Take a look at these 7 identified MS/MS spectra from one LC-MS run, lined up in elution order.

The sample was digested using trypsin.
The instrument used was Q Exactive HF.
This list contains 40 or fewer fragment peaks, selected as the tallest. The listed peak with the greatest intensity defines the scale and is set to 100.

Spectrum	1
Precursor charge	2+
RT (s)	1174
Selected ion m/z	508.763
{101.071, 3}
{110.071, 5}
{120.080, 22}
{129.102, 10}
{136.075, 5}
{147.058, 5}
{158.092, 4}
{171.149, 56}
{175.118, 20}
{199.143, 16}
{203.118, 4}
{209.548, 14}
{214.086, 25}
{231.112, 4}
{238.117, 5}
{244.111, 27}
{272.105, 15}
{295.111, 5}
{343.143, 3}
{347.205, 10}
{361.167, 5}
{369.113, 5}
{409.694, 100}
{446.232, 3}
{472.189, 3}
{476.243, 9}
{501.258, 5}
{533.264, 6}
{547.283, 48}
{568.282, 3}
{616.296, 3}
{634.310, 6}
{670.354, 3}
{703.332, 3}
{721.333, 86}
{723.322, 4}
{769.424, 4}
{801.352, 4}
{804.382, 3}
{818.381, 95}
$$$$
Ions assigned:
175.118  y_1 +R
347.205  y_3 +AT
476.243  y_4 +E
547.283  y_5 +A
721.333  y_6 +C[+71.0371]
361.167  y_6(2+)
818.381  y_7 +P
409.694  y_7(2+)
199.143  b_2 +VV
158.092  y_1-17
801.352  y_7-17
171.149  a_2
244.111  int(PC[+71.0371]-28)
272.105  int(PC[+71.0371])
343.143  int(PC[+71.0371]A)
Possible sequences:
1) VVPC[+71.0371]AEATR - 90%

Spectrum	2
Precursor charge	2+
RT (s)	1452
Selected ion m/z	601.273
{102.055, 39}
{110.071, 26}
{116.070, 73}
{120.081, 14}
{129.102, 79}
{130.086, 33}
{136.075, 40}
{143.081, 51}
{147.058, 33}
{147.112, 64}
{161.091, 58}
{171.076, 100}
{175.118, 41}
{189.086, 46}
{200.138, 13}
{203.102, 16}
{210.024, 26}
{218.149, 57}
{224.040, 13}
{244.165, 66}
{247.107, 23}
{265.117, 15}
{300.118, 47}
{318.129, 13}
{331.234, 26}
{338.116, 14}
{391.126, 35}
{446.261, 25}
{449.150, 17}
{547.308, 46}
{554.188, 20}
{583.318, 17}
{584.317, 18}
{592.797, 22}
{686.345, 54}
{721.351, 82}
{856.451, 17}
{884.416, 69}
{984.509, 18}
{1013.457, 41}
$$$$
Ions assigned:
147.112  y_1 +K
218.149  y_2 +A
331.234  y_3 +I
446.261  y_4 +D
547.308  y_5 +T
721.351  y_6 +C[+71.0371]
884.416  y_7 +Y
1013.457  y_8 +E
189.086  b_2 +ST
318.129  b_3 +E
129.102  y_1-18
130.086  y_1-17
200.138  y_2-18
171.076  b_2-18
300.118  b_3-18
161.091  a_2
338.116  int(YC[+71.0371])
391.126  int(C[+71.0371]TD)
554.188  int(YC[+71.0371]TD)
102.055  imm. E
136.075  imm. Y
Possible sequences:
1) STEYC[+71.0371]TDIAK - 90%

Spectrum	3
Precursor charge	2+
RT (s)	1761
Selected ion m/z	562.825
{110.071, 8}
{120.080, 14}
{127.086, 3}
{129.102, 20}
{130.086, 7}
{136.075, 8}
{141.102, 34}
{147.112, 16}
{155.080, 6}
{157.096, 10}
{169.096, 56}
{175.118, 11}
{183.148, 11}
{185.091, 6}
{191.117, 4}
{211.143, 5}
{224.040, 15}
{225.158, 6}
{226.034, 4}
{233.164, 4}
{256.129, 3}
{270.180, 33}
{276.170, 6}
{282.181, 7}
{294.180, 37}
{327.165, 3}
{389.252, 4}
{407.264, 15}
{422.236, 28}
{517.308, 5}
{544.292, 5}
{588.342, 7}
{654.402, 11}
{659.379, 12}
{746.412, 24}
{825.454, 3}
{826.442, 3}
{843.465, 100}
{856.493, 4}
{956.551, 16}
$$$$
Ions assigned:
175.118  y_1 +R
276.170  y_2 +T
517.308  y_4 +LQ
588.342  y_5 +A
659.379  y_6 +A
746.412  y_7 +S
843.465  y_8 +P
422.236  y_8(2+)
956.551  y_9 +L
169.096  b_2 +AP
282.181  b_3 +L
825.454  y_8-18
826.442  y_8-17
141.102  a_2
157.096  int(PS-28)
183.148  int(PL-28)
185.091  int(PS)
211.143  int(PL)
256.129  int(PSA)
327.165  int(PSAA)
Possible sequences:
1) APLPSAALQTR - 99%
Mods: none | Intensity explained: 61%

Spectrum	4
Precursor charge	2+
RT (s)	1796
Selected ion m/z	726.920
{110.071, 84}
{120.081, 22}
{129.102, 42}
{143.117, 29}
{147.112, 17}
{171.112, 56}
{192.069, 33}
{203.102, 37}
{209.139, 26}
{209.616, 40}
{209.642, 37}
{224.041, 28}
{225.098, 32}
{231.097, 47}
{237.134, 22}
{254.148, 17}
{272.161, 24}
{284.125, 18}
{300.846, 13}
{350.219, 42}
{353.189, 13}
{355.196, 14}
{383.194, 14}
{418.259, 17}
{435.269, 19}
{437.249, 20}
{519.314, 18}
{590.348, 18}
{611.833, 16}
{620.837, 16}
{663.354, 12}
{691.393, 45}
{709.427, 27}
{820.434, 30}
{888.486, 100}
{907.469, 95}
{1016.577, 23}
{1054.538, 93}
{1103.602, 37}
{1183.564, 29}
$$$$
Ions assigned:
435.269  y_3 +FIR
888.486  y_7
1016.577  y_8 +K
1103.602  y_9 +S
620.837  y_10(2+) +H
350.219  b_3 +VLH
437.249  b_4 +S
611.833  y_10-18(2+)
353.189  int(HSK)
110.071  imm. H
120.081  imm. F
Possible sequences:
1) VLHSKPIQDFIR - 90%
Mods: none | Intensity explained: 30%
Apparently also in the isolation window: VATEFSETATATVK [z=2] - y_1 147.112, b_2 171.112, b_3 272.161, y_4 418.259, y_6 590.348, y_7 691.393, y_8 820.434, y_9 907.469, y_10 1054.538

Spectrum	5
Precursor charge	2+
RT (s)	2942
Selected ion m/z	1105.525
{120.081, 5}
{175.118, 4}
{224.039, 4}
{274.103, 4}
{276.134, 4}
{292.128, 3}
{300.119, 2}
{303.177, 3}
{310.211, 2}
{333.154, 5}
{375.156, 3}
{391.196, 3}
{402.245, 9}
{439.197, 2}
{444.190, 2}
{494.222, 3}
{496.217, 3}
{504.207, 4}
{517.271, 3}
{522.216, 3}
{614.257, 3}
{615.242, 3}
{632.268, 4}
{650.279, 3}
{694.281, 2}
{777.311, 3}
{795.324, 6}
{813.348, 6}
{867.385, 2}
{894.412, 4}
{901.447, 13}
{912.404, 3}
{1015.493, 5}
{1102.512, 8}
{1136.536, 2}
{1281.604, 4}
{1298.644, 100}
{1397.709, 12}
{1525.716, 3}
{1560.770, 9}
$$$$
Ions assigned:
175.118  y_1 +R
303.177  y_2 +Q
402.245  y_3 +V
517.271  y_4 +D
901.447  y_7 +PWT
1015.493  y_8 +N
1102.512  y_9 +S
1298.644  y_11 +PV
1397.709  y_12 +V
1560.770  y_13 +Y
522.216  b_5
650.279  b_6 +Q
813.348  b_7 +Y
912.404  b_8 +V
1281.604  y_11-17
300.119  b_3-18
504.207  b_5-18
632.268  b_6-18
795.324  b_7-18
494.222  a_5
274.103  int(SEG)
276.134  int(FQ)
292.128  int(QY)
333.154  int(GFQ)
391.196  int(QYV)
439.197  int(FQY)
496.217  int(GFQY)
120.081  imm. F
Possible sequences:
1) TSEGFQYVPVSNPWTDVQR - 99%
Mods: none | Intensity explained: 87%

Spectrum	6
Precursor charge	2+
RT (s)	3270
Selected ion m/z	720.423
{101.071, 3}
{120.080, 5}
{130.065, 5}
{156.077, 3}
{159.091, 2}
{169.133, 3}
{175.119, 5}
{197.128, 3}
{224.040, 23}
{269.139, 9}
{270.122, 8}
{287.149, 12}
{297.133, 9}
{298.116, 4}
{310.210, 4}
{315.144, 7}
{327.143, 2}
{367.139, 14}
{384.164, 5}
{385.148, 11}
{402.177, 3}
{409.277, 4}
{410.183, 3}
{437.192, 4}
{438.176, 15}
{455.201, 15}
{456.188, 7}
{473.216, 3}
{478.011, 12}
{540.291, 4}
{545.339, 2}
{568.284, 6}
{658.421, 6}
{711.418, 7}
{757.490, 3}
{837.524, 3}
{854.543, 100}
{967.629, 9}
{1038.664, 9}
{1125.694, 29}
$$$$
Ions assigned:
175.119  y_1 +R
545.339  y_5
658.421  y_6 +I
757.490  y_7 +V
854.543  y_8 +P
967.629  y_9 +I
1038.664  y_10 +A
1125.694  y_11 +S
315.144  b_2 +QW
402.177  b_3 +S
473.216  b_4 +A
837.524  y_8-17
297.133  b_2-18
298.116  b_2-17
384.164  b_3-18
385.148  b_3-17
455.201  b_4-18
456.188  b_4-17
568.284  b_5-18
101.071  a_1
287.149  a_2
711.418  p-18(2+)
169.133  int(PV-28)
197.128  int(PV)
310.210  int(IPV)
409.277  int(PVIV)
159.091  imm. W
Possible sequences:
1) QWSAIPVIVLSAR - 99%
Mods: none | Intensity explained: 72%

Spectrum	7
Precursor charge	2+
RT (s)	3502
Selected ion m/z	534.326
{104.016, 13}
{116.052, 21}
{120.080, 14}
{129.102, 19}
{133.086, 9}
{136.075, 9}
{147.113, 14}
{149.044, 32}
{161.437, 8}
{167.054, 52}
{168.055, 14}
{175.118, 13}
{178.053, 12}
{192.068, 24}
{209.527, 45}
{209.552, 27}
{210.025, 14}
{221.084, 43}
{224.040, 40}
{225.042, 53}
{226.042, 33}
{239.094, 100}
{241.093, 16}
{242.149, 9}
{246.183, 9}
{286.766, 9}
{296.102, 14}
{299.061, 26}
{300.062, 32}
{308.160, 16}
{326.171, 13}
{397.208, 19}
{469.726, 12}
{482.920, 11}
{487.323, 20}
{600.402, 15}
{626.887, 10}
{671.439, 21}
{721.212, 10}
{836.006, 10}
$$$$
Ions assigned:
147.113  y_1 +K
246.183  y_2 +V
487.323  y_5 +AGL
600.402  y_6 +I
671.439  y_7 +A
326.171  b_3 +(-17.03)-QTL
397.208  b_4 +A
129.102  y_1-18
308.160  b_3-18
Possible sequences:
1) (-17.03)-QTLAAIAGLVK - 90%
Mods: cyclisation to pyroglutamate on the N-terminus | Intensity explained: 17%